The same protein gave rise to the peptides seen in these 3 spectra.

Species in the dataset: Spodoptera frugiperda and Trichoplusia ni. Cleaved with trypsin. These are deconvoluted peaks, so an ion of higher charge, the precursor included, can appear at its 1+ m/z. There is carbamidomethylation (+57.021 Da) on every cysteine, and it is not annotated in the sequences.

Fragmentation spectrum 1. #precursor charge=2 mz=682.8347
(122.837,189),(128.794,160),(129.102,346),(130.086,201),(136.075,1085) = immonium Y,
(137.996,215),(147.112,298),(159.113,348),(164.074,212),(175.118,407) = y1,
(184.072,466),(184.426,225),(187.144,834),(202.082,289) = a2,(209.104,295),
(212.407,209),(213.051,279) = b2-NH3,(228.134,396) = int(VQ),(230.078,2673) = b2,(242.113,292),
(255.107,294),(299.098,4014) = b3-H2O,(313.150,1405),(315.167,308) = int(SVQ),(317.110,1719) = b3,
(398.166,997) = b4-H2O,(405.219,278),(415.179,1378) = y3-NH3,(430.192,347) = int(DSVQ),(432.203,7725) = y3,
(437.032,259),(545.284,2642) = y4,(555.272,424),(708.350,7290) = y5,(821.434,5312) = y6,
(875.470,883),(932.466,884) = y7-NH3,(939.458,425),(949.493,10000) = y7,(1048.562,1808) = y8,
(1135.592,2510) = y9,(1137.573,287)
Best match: NDSVQLYIPCR
P(correct): 99%

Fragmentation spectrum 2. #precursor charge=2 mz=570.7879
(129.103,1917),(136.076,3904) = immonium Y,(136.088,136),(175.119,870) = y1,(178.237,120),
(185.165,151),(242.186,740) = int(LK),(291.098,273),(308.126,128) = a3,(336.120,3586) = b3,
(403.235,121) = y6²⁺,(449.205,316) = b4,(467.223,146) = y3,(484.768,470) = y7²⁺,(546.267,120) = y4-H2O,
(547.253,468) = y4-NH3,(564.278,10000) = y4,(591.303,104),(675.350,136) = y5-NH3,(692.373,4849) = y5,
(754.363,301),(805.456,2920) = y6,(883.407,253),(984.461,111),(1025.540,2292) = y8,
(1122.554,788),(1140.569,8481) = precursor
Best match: DGYLKPYER
P(correct): 99%

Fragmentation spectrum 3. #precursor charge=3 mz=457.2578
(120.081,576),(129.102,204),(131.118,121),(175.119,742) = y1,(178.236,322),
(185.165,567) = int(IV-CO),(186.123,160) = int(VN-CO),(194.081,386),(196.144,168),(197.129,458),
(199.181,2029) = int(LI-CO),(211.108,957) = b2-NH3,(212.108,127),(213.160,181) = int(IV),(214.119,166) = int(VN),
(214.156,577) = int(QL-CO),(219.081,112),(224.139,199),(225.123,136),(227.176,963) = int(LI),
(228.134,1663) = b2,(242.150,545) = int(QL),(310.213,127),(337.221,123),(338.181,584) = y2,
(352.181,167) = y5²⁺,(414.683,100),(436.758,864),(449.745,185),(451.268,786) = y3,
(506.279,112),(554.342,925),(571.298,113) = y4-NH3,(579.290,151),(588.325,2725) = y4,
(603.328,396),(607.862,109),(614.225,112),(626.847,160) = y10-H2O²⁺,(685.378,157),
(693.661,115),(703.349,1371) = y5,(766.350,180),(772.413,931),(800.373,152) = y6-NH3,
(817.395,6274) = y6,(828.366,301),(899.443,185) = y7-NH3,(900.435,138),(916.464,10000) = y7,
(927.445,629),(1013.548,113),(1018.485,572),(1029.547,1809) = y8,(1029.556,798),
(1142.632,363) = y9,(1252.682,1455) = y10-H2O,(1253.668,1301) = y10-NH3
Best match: VQLIVNDHLYR
P(correct): 99%

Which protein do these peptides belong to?
1,4-alpha-glucan branching enzyme (LOC113508887, A0A7E5X3P3, Trichoplusia ni).

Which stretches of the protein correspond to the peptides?
DGYLKPYER (25-33), VQLIVNDHLYR (132-142), NDSVQLYIPCR (666-676).

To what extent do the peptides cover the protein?
5% of the protein: 31 of 685 residues.